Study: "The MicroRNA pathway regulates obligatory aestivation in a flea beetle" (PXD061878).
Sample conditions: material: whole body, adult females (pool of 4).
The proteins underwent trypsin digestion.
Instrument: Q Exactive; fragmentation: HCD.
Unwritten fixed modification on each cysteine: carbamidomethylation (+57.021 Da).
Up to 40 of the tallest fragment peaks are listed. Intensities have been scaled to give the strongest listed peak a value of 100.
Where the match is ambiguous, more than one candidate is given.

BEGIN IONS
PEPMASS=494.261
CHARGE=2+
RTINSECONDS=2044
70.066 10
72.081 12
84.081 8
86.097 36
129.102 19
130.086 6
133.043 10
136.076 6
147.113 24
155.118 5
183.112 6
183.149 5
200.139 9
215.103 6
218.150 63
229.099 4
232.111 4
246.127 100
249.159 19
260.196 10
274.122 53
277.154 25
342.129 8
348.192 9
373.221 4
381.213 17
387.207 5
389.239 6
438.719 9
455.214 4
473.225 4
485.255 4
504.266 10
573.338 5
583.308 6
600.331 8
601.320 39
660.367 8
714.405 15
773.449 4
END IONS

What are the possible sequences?
1. CIIPN(deam)ELK | 0.99

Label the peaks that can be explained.
246.127	a2
274.122	b2
601.320	y5
86.097	immonium L/I
147.113	y1
129.102	y1-H2O
714.405	y6
70.066	immonium P
260.196	y2
133.043	a1
504.266	y4
342.129	PN(deam)E internal
84.081	immonium K-NH3
389.239	y3
130.086	y1-NH3
583.308	y5-H2O
387.207	b3
485.255	precursor-H2O++
455.214	IPN(deam)E internal